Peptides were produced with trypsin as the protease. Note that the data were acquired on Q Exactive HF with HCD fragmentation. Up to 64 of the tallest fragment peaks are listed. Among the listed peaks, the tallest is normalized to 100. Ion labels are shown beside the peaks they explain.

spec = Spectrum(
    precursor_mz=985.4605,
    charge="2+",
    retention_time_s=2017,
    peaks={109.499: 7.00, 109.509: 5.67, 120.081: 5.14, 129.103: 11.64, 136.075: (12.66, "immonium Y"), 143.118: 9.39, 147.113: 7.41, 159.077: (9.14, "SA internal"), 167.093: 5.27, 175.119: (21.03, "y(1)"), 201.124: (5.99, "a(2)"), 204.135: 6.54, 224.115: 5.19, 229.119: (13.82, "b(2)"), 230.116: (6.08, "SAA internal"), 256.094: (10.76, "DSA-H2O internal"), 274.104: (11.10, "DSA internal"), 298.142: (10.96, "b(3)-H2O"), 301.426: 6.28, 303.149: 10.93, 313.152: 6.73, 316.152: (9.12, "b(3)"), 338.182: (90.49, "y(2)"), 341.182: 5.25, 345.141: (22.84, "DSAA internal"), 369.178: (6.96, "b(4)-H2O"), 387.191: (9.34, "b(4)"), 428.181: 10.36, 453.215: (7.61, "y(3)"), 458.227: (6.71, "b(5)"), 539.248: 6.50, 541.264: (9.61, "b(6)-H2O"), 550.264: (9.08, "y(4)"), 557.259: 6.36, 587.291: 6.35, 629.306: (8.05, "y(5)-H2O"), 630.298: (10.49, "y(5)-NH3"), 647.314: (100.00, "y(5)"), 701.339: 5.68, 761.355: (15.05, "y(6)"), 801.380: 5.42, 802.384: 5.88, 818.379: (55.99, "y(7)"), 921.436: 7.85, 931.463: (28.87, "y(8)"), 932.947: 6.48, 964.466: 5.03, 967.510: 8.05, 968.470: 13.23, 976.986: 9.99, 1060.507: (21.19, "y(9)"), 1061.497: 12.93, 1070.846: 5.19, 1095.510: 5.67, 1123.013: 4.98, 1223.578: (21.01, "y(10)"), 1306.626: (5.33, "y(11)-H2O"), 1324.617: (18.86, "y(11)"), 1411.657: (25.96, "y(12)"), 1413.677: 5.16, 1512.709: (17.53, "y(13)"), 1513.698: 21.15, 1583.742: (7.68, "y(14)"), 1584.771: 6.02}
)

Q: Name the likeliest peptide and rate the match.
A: IDSAATSTYEIGNPPDYR - near certain, 99%

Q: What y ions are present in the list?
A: y1, y2, y3, y4, y5, y6, y7, y8, y9, y10, y11, y12, y13 and y14.